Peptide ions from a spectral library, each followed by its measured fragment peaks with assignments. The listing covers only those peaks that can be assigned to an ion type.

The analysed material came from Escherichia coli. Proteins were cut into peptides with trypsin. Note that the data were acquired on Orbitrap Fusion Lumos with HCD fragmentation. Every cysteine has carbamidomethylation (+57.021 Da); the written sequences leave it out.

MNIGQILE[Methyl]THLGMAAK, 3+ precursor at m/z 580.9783
186.088:95 <internal GQ>; 199.181:37 <internal IL-CO>; 200.140:72 <y2-H2O>; 218.097:39 <a2>; 218.151:35 <y2>; 227.176:27 <internal IL>
228.135:38 <internal NI>; 229.065:93 <b2-NH3>; 246.092:666 <b2>; 289.188:27 <y3>; 299.172:122 <internal IGQ>; 359.176:123 <b3>
364.201:18 <y7++>; 399.171:35 <b4-NH3>; 412.257:35 <internal IGQI>; 413.216:16 <internal NIGQ>; 414.725:26 <y8++>; 416.198:31 <b4>
477.251:98 <y5>; 486.254:53 <y9++>; 499.284:26 <y14+++>; 527.230:27 <b5-NH3>; 537.298:18 <y15+++>; 542.797:188 <y10++>
544.257:17 <b5>; 574.975:29 <p-H2O+++>; 575.303:223 <p-NH3+++>; 590.335:80 <y6>; 599.339:208 <y11++>; 640.315:22 <b6-NH3>
654.363:49 <y12-H2O++>; 654.857:72 <y12-NH3++>; 657.341:17 <b6>; 663.368:95 <y12++>; 682.874:27 <y13-H2O++>; 683.368:46 <y13-NH3++>
691.879:999 <y13++>; 727.395:82 <y7>; 748.421:667 <y14++>; 796.931:44 <y15-NH3++>; 805.443:367 <y15++>; 828.442:156 <y8>
971.500:231 <y9>; 1084.584:243 <y10>; 1197.669:86 <y11>; 1382.749:32 <y13>
Probability: 0.90

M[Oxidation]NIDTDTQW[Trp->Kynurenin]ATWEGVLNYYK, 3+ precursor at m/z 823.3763
159.092:338 <imm. W>; 228.135:73 <internal NI>; 260.140:73 <internal TW-CO>; 262.086:318 <b2>; 288.135:122 <internal TW>; 310.177:196 <y2>
375.171:290 <b3>; 473.241:218 <y3>; 490.198:129 <b4>; 586.294:114 <y9++>; 587.284:399 <y4>; 591.246:93 <b5>
700.369:376 <y5>; 706.274:241 <b6>; 799.438:155 <y6>; 807.328:129 <b7>; 817.373:316 <p-H2O+++>; 817.708:582 <p-NH3+++>
856.459:999 <y7>; 935.381:240 <b8>; 985.502:812 <y8>; 1171.582:507 <y9>; 1196.492:161 <b10>; 1272.629:618 <y10>
1279.531:164 <b11-H2O>; 1297.545:92 <b11>; 1343.667:181 <y11>
Probability: 0.90